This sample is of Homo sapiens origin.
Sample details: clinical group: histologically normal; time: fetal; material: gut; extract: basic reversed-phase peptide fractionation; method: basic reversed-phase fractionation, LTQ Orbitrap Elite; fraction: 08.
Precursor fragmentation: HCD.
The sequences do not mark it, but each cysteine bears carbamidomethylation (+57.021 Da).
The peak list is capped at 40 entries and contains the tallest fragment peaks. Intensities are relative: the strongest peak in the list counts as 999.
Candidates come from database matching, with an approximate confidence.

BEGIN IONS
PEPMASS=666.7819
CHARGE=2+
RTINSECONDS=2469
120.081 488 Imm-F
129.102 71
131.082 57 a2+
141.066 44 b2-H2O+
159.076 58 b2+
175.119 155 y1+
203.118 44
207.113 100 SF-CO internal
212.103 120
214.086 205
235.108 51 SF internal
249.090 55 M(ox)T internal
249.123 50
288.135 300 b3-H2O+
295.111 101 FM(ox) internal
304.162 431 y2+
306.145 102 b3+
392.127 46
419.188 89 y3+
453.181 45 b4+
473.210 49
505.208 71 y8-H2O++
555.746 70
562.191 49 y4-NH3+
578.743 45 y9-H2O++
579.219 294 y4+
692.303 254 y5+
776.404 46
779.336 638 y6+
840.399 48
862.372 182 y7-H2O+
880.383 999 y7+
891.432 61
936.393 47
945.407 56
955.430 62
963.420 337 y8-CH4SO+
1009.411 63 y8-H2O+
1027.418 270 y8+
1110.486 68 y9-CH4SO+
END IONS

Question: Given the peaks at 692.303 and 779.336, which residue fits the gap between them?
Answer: They sit 87.033 apart, and that matches serine (S) (residue mass 87.032).

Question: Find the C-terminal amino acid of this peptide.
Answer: R (arginine).

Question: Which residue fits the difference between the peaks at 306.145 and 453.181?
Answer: Subtraction gives 147.036, which matches the residue mass of methionine (M) with oxidation (147.035).

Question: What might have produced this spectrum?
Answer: ASFM(ox)TSICDER (confidence 0.99)